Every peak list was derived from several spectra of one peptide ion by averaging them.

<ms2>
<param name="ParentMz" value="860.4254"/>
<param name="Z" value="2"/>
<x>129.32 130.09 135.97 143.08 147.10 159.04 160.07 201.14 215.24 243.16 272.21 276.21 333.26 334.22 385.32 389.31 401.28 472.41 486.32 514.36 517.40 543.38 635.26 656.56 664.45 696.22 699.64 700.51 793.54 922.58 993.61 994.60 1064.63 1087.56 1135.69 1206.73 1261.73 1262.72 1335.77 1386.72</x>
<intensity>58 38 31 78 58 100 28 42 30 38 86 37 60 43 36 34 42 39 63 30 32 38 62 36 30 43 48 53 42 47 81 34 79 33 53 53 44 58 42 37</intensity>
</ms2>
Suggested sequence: AAEIEAAAAEEFQIEK
ID confidence: 99%
Elemental formula: C75H118N18O28; Calculated monoisotopic mass: 1718.8363 Da; Bonds covered: 14 of 15; Order not fixed by the main ion series: none
What each peak is:
ion	m/z
b2	143.08
y1	147.10
b3	272.21
y2	276.21
b4	385.32
y3	389.31
a5	486.32
b5	514.36
y4	517.40
b7	656.56
y5	664.45
y6	793.54
y7	922.58
y8	993.61
y8 M+1	994.60
y9	1064.63
y10	1135.69
y11	1206.73
y12	1335.77

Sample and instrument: The origin of the sample is Zea mays. The peptide ions were fragmented by HCD. Fragments were measured at unit resolution, so match them within 0.5 m/z.